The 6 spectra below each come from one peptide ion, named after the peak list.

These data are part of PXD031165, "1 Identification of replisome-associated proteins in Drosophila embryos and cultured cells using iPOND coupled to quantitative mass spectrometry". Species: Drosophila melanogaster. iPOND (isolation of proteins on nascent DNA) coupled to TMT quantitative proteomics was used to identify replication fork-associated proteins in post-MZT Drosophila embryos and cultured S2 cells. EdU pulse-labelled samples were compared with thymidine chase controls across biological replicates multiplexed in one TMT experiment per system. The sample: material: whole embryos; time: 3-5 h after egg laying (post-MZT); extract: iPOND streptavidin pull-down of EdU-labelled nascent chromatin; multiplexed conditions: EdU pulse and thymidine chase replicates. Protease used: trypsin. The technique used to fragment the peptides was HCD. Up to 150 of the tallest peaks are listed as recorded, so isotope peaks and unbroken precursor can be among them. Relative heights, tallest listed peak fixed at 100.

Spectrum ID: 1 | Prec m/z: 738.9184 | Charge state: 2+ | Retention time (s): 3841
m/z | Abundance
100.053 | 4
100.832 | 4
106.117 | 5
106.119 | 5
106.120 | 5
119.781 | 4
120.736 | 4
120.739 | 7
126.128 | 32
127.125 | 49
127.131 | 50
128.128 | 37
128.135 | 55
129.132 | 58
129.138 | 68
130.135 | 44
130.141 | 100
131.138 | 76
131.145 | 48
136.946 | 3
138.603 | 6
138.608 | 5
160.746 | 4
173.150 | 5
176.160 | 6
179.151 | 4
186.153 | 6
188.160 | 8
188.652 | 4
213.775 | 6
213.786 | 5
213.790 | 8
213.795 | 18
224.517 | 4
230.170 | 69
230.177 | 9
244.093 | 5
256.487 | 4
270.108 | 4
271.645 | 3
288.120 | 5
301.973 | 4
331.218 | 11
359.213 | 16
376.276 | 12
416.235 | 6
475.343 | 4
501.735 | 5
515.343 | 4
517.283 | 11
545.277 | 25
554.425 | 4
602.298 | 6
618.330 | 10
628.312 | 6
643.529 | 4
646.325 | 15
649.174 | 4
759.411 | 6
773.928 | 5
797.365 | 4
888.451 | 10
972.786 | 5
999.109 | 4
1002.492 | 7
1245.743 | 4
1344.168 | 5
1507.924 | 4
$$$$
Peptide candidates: {"(tmt)-EGETLENVK(tmt)": "confident, 99%"}
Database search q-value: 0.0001
Fragment annotation: reporter 130.141, reporter 131.138, cleaved tag 230.170, reporter 129.138, reporter 129.132, reporter 128.135, reporter 127.131, reporter 127.125, reporter 131.145, reporter 130.135, reporter 128.128, reporter 126.128, b3 545.277, b1 359.213, b4 646.325, y1 376.276, a3 517.283, a1 331.218, a4 618.330, b6 888.451, b7 1002.492, b4-H2O 628.312, b2 416.235, b5 759.411, internal GET 288.120, internal GET-H2O 270.108, y2 475.343

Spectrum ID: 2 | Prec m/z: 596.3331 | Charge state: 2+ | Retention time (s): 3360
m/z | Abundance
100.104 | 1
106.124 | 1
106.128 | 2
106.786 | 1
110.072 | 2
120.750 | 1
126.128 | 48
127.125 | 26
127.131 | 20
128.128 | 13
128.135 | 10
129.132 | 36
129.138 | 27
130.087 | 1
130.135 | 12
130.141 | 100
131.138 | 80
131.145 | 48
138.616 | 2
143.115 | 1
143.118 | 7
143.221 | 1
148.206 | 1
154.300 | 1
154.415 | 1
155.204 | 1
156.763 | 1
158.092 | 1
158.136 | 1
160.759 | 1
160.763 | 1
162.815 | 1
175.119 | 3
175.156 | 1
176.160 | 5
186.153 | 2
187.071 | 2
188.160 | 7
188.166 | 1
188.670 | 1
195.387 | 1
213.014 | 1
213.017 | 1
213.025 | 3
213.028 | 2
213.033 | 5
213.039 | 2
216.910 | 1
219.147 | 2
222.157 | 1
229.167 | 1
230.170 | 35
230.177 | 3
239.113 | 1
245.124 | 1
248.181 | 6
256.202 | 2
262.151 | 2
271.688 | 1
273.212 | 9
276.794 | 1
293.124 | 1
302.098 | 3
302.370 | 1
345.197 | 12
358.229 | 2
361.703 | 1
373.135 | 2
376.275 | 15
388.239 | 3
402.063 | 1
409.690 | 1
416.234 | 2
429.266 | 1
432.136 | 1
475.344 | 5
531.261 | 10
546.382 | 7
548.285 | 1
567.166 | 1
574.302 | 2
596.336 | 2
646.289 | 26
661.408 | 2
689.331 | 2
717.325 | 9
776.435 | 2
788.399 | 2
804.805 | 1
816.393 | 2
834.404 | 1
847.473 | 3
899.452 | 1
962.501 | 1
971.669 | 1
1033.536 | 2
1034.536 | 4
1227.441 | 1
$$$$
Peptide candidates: {"(tmt)-DADDAVK(tmt)": "confident, 99%"}
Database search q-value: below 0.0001
Species: Drosophila melanogaster
Fragment annotation: reporter 130.141, reporter 131.138, reporter 131.145, reporter 126.128, reporter 129.132, cleaved tag 230.170, reporter 129.138, b4 646.289, reporter 127.125, reporter 127.131, y1 376.275, reporter 128.128, reporter 130.135, b1 345.197, b3 531.261, reporter 128.135, b5 717.325, y3 546.382, y2 475.344, internal ADD 302.098, a2 388.239, y6 847.473, precursor 2+ 596.336, internal ADDA 373.135, b6 816.393, b2 416.234, y4 661.408, a6 788.399, a5 689.331, y5 776.435

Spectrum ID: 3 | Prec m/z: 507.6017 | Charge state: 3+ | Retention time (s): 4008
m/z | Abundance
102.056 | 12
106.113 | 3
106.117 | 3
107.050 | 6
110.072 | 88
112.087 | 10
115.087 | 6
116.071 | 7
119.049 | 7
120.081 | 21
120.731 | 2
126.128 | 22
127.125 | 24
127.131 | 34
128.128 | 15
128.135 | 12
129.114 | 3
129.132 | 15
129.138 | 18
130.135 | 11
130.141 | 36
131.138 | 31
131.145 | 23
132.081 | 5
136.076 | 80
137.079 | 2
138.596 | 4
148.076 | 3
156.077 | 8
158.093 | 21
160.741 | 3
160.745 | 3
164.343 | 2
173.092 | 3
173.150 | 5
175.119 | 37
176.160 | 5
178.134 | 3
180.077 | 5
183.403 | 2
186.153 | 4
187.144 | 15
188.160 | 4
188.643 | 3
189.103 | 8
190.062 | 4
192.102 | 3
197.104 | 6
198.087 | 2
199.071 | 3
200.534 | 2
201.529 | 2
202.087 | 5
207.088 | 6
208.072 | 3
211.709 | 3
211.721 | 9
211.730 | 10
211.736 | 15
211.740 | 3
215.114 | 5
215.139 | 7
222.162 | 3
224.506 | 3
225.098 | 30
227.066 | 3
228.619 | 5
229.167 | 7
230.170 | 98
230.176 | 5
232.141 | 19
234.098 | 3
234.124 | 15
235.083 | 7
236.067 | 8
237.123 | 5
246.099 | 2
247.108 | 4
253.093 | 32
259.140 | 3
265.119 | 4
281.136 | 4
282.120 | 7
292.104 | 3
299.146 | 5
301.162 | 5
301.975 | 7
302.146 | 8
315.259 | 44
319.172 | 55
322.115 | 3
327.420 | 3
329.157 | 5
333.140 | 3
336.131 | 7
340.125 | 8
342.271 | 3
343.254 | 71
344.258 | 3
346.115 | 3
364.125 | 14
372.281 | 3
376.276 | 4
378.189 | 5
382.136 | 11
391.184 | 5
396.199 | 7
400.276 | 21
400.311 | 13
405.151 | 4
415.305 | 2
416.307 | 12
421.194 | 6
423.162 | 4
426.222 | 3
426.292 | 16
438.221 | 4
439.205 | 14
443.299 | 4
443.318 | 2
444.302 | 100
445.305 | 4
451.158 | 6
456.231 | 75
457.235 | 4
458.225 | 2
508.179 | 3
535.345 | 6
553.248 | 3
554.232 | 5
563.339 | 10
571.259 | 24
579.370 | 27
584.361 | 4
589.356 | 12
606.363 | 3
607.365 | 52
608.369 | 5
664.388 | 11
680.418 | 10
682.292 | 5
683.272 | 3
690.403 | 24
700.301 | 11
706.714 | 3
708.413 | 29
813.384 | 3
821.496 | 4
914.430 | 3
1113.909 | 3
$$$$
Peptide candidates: {"(tmt)-ITYTLEDHSGR": "confident, 99%"}
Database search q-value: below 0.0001
Fragment annotation: b2 444.302, cleaved tag 230.170, immonium H 110.072, immonium Y 136.076, y4 456.231, b1 343.254, y3 319.172, b3 607.365, a1 315.259, y1 175.119, reporter 130.141, reporter 127.131, internal DH 253.093, reporter 131.138, internal HS 225.098, b4 708.413, a3 579.370, b4-H2O 690.403, reporter 127.125, y5 571.259, reporter 131.145, reporter 126.128, y1-NH3 158.093, y2 232.141, reporter 129.138, b2-H2O 426.292, reporter 129.132, internal TL-CO 187.144, reporter 128.128, internal EDH-H2O 364.125, y4-NH3 439.205, a2 416.307, reporter 128.135, immonium E 102.056, b3-H2O 589.356, reporter 130.135, internal EDH 382.136, y6 700.301, immonium R-NH3 112.087, a4 680.418, y3-NH3 302.146, internal DHS 340.125, internal HSG 282.120, internal TL 215.139, internal HS-CO 197.104, internal HS-H2O 207.088, internal TY-CO 237.123, y2-NH3 215.114, y3-H2O 301.162, b3 M+1 608.369, y6-H2O 682.292, y5-NH3 554.232, y4 2+ 228.619, b5 821.496, b2 M+1 445.305, internal TY 265.119, y4-H2O 438.221, internal TY-H2O 247.108, y4 M+1 457.235, y7 813.384, b1 M+1 344.258, y5-H2O 553.248, internal DHS-H2O 322.115, immonium R 129.114, y8 914.430, y6-NH3 683.272, immonium Y M+1 137.079

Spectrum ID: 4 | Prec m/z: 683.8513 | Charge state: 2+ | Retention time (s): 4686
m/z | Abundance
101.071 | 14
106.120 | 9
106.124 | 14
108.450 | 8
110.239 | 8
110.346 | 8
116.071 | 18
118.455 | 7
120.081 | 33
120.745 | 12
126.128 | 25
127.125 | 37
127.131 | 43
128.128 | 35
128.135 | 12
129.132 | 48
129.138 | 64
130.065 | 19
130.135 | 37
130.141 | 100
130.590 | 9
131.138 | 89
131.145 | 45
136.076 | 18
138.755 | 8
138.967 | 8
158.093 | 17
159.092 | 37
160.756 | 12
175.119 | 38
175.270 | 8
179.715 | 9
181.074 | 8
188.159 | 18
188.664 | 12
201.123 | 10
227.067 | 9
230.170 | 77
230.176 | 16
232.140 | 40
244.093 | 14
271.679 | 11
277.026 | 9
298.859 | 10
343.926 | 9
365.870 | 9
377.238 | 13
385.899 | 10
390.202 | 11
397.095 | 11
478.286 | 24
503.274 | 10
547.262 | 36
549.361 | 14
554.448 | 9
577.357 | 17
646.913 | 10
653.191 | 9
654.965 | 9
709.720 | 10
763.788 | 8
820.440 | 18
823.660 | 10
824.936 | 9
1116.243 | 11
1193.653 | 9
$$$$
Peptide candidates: {"(tmt)-FTVQDWEGR": "confident, 99%"}
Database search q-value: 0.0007
Species: Drosophila melanogaster
Fragment annotation: reporter 130.141, reporter 131.138, cleaved tag 230.170, reporter 129.138, reporter 129.132, reporter 131.145, reporter 127.131, y2 232.140, y1 175.119, reporter 127.125, reporter 130.135, immonium W 159.092, y4 547.262, reporter 128.128, immonium F 120.081, reporter 126.128, b2 478.286, b5 820.440, y1-NH3 158.093, b3 577.357, immonium Q 101.071, a3 549.361, b1 377.238, reporter 128.135

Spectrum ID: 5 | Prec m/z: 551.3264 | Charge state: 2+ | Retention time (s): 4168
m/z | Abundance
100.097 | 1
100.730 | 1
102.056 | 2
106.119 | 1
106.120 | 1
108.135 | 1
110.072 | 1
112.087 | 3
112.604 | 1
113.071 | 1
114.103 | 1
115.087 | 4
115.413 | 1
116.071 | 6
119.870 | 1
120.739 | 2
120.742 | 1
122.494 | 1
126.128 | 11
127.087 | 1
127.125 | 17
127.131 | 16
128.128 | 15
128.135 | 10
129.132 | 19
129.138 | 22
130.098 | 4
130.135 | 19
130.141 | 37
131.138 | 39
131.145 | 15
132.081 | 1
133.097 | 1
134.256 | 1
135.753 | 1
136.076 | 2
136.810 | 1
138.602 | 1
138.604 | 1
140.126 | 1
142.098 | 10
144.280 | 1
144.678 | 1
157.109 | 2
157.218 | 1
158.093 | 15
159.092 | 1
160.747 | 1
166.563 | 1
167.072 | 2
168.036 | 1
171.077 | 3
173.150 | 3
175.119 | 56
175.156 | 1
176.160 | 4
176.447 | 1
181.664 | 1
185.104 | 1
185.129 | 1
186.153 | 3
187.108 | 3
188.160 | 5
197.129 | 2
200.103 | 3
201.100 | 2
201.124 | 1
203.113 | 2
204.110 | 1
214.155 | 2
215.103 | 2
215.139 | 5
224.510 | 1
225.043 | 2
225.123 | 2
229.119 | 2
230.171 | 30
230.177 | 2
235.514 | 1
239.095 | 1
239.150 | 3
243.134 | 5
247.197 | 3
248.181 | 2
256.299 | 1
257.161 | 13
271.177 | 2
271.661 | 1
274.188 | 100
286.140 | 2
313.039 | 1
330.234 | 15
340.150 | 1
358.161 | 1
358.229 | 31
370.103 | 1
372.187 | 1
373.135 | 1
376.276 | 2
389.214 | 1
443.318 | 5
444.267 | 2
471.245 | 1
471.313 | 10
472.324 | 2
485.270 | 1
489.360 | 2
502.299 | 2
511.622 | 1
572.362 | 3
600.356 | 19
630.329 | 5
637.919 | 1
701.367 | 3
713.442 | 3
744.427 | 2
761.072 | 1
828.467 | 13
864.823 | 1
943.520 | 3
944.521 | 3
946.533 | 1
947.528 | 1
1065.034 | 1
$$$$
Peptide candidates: {"(tmt)-QIELDVR": "confident, 99%"}
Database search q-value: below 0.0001
Species: Drosophila melanogaster
Fragment annotation: y2 274.188, y1 175.119, reporter 131.138, reporter 130.141, b1 358.229, cleaved tag 230.171, reporter 129.138, reporter 129.132, b3 600.356, reporter 130.135, reporter 127.125, reporter 127.131, a1 330.234, reporter 128.128, y1-NH3 158.093, reporter 131.145, y2-NH3 257.161, b5 828.467, reporter 126.128, reporter 128.135, b2 471.313, internal IE-CO 215.139, internal IE 243.134, a2 443.318, immonium R-NH3 112.087, b4 713.442, internal DV-CO 187.108, a3 572.362, internal DV 215.103, y1-H2O 157.109, internal IE-H2O 225.123, y4 502.299, y6 744.427, immonium E 102.056, internal LD 229.119, y3 389.214, internal ELD-H2O 340.150, internal LD-CO 201.124, y3-NH3 372.187, internal ELD 358.161, internal IELD 471.245, y4-NH3 485.270

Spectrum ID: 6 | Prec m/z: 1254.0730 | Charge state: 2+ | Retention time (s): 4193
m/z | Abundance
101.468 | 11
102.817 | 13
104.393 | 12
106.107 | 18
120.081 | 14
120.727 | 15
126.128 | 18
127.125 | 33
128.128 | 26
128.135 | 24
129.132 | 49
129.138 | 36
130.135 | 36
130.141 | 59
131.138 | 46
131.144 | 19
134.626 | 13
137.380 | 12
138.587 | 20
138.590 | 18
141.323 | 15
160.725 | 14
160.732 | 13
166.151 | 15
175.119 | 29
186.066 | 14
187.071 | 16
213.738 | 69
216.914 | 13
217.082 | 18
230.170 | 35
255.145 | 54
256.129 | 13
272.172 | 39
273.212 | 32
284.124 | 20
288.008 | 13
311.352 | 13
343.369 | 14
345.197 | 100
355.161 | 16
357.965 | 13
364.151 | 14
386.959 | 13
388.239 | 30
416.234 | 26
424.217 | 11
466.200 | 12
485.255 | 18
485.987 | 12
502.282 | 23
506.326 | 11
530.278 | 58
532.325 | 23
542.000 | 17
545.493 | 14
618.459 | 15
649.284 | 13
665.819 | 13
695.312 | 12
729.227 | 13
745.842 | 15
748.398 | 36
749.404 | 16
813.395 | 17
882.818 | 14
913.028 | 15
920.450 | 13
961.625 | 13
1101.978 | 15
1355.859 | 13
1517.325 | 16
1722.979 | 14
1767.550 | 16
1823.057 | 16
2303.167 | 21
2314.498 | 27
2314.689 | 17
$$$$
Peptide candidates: {"(tmt)-DANPGEAATTDEGEGDSEFLPR": "fairly confident, 90%"}
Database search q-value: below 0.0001
Species: Drosophila melanogaster
Fragment annotation: b1 345.197, reporter 130.141, b3 530.278, y2-NH3 255.145, reporter 129.132, reporter 131.138, y2 272.172, y6 748.398, reporter 130.135, reporter 129.138, cleaved tag 230.170, reporter 127.125, a2 388.239, y1 175.119, reporter 128.128, b2 416.234, reporter 128.135, y4 532.325, a3 502.282, internal PGE 284.124, reporter 131.144, reporter 126.128, b6 813.395, internal PGEA 355.161, y6 M+1 749.404, internal SEF 364.151, immonium F 120.081, y8 920.450